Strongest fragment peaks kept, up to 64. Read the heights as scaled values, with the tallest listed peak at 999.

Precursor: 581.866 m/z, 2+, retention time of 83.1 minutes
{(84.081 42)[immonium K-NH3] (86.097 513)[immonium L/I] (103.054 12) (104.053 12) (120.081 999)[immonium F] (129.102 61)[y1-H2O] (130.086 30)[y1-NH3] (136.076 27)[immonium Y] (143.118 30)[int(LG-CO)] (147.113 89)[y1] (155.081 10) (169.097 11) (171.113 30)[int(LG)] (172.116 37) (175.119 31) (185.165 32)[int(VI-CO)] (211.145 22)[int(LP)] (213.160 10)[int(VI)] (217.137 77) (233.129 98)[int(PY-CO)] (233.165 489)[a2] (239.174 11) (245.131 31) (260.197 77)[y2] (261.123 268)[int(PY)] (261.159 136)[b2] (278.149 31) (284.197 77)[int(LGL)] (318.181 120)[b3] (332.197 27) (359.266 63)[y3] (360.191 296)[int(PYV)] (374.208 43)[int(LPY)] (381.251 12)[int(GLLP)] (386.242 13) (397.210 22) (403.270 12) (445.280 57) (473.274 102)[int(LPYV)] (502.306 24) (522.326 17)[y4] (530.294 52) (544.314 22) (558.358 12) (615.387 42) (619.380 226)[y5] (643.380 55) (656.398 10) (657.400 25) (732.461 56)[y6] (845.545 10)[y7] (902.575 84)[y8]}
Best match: FLGLLPYVIK
Conf.: almost certain, 99%
Mods: none
Explained intensity: 86%
Cleavages seen: 8 of 9
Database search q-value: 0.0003
Order not shown by the fragments: F1-L2

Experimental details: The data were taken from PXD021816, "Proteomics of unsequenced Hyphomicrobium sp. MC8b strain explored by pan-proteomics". Taxonomy: Hyphomicrobium sp. MC8b. Sample details: strain: MC8b; material: cells; medium: mineral minimal medium; time: exponential phase; genome: PRJEB40967. For digestion, trypsin was used. Tandem mass spectra were obtained on Q Exactive HF.